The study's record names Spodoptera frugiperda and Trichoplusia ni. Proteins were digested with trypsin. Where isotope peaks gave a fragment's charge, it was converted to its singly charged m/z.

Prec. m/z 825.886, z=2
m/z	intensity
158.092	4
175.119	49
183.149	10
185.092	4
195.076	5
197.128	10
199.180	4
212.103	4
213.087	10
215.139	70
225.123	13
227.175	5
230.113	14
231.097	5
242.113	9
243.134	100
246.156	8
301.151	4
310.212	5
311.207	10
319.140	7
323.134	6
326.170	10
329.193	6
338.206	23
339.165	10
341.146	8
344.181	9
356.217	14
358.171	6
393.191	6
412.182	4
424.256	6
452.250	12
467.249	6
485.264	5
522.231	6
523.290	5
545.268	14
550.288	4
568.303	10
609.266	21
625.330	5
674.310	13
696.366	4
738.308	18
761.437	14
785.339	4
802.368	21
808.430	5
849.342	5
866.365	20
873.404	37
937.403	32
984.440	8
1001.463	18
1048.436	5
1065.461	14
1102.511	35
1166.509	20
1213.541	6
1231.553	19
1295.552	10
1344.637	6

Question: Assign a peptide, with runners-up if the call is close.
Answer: ELLETQAQESEM[Oxidation]AR
Confidence: very strong
Close rivals: n/a

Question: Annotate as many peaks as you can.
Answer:
m/z 158.09: y1-NH3
m/z 175.12: y1
m/z 199.18: internal LL-CO
m/z 212.10: internal TQ-H2O
m/z 213.09: internal ET-H2O
m/z 215.14: a2
m/z 225.12: b2-H2O
m/z 227.18: internal LL
m/z 230.11: internal TQ
m/z 231.10: internal ET
m/z 243.13: b2
m/z 246.16: y2
m/z 301.15: internal TQA
m/z 326.17: internal LET-H2O
m/z 329.19: y3-CH4SO
m/z 338.21: b3-H2O
m/z 344.18: internal LET
m/z 356.22: b3
m/z 393.19: y3
m/z 467.25: b4-H2O
m/z 485.26: b4
m/z 522.23: y4
m/z 545.27: y5-CH4SO
m/z 609.27: y5
m/z 674.31: y6-CH4SO
m/z 738.31: y6
m/z 802.37: y7-CH4SO
m/z 849.34: y7-NH3
m/z 866.37: y7
m/z 873.40: y8-CH4SO
m/z 937.40: y8
m/z 1001.46: y9-CH4SO
m/z 1048.44: y9-NH3
m/z 1065.46: y9
m/z 1102.51: y10-CH4SO
m/z 1166.51: y10
m/z 1231.55: y11-CH4SO
m/z 1295.55: y11
m/z 1344.64: y12-CH4SO